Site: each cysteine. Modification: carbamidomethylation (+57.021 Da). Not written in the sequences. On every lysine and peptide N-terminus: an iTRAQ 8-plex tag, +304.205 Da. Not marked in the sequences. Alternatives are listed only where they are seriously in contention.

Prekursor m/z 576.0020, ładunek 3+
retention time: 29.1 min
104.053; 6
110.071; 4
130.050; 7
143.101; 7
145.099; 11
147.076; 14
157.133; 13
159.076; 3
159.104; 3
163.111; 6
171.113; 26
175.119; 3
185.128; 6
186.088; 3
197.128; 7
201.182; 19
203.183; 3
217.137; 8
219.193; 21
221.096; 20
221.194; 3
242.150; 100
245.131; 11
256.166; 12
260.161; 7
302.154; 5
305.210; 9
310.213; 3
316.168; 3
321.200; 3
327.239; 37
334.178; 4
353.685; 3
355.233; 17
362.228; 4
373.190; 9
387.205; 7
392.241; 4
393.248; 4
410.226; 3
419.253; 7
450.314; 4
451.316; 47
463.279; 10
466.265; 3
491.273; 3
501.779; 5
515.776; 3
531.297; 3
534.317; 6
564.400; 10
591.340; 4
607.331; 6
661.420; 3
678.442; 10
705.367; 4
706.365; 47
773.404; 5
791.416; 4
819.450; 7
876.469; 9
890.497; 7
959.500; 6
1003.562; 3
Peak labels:
- y1, 451.32
- y2, 564.40
- y3, 678.44
- b1, 392.24
- b2, 463.28
- b3, 534.32
- b4, 591.34
- b5, 706.37
- b6, 819.45
- b7, 876.47
- y3-NH3, 661.42
- b8-H2O, 959.50
- intact tag, 305.21
Peptide call: SAAGDIGTANIK
Certainty: 0.99
Other contenders: -
Chemical formula: C60[13C]14H128N20[15N]2O24
Calculated monoisotopic mass: 1724.9882 Da
Error: -2.3 ppm
Matched intensity: 26%
Backbone bonds with an ion: 10 of 11
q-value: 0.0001
Observed mass: 1724.984 Da
Stretches of unproven order: T8-A9

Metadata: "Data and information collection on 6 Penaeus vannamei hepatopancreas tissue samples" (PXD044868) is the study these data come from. The sample was sourced from Penaeus vannamei. Recorded for this sample: material: hepatopancreas; treatment: white spot syndrome virus infection; time: 12 h post infection. Digestion protease: trypsin. Mass spectrometer: Q Exactive HF.